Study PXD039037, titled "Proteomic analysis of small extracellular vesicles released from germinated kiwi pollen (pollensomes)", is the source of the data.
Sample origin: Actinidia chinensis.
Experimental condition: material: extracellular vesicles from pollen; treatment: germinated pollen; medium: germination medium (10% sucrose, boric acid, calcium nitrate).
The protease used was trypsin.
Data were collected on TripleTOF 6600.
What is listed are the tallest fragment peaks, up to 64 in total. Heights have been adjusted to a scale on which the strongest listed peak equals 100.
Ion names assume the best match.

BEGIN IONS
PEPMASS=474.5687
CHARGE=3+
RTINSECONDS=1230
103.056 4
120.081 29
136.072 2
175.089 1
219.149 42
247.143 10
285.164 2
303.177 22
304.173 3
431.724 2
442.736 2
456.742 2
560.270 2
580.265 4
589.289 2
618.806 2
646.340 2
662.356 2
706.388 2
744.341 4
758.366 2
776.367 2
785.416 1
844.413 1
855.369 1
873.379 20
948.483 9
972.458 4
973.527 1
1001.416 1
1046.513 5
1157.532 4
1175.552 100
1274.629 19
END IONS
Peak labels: y2 +QR (303.177); y6 (776.367); y8 +NR (1046.513); y9 +E (1175.552); y10 +V (1274.629); b2 +FV (247.143); b5 +ENR (646.340); b9 2+ (560.270); y6-H2O (758.366); y9-H2O (1157.532); a2 (219.149); imm F (120.081)
Putative peptide: FVENRPFNDQR
Estimated probability: 99%
Other contenders: n/a
Mods: none
Elemental formula: C62H92N20O19
Precursor mass error: -0.3 ppm
Backbone bonds with an ion: 5 of 10
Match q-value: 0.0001
Neutral mass: 1420.684 Da